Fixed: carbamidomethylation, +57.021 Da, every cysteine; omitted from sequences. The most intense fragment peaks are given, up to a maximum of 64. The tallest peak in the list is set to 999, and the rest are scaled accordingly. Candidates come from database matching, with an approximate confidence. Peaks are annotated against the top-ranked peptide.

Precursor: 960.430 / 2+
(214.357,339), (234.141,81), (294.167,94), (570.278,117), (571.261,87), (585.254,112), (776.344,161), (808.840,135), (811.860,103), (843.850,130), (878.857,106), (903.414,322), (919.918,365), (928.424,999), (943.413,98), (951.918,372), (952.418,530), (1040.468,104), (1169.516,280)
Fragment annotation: {"928.424": "precursor-CH4SO++", "952.418": "precursor-NH3++ isotope", "951.918": "precursor-NH3++", "903.414": "b7+", "1169.516": "b9+", "843.850": "b14++", "570.278": "b4+", "585.254": "b9++", "878.857": "b15-NH3++", "1040.468": "b8+", "294.167": "b2+", "234.141": "y2+"}
Candidate sequences: {"HRFEGFEHEM[Oxidation]NANASK": 0.90}
Modified residues: oxidation on M10; Chemical formula: C81H118N26O27S; Calculated monoisotopic mass: 1918.8380 Da; Matched intensity: 72%; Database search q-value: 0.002; Protein match: Uncharacterized protein (DPMN_099617, A0A9D4LF77); Organism: Dreissena polymorpha

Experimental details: The sample under study is from Dreissena polymorpha. Digested with trypsin. The data come from Q Exactive.